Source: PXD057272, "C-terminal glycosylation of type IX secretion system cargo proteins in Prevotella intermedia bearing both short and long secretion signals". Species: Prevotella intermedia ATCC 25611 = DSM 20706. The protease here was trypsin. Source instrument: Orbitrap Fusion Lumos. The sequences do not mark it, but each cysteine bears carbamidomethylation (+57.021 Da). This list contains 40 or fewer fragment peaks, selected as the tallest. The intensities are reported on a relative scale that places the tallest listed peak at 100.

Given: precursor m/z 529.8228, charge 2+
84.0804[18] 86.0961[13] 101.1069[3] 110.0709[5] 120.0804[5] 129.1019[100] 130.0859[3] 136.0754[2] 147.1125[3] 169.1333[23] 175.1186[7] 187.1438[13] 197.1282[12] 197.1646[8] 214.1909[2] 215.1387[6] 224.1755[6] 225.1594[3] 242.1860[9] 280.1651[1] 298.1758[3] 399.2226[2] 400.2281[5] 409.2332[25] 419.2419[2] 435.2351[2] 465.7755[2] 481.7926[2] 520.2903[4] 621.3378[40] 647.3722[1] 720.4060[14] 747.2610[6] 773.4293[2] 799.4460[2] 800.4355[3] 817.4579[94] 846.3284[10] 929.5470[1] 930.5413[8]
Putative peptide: KLPVTTMLR
Chance of being right: 99%
Mods: none
Molecular formula: C47H87N13O12S
Theoretical neutral mass: 1057.6318 Da
Mass error: -0.7 ppm
Share of listed intensity explained: 64%
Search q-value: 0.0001
Taxon: Prevotella intermedia
Observed mass: 1057.631 Da
Assignments: 84.0804 is imm. K-NH3; 86.0961 is imm. L/I; 101.1069 is a1; 169.1333 is int(PV-CO); 175.1186 is y1; 197.1282 is int(PV); 214.1909 is a2; 224.1755 is b2-H2O; 225.1594 is b2-NH3; 242.1860 is b2; 280.1651 is int(PVT-H2O); 298.1758 is int(PVT); 399.2226 is int(PVTT); 400.2281 is y7-H2O 2+; 409.2332 is y7 2+; 419.2419 is y3; 465.7755 is y8 2+; 520.2903 is y4; 621.3378 is y5; 720.4060 is y6; 799.4460 is y7-H2O; 800.4355 is y7-NH3; 817.4579 is y7; 930.5413 is y8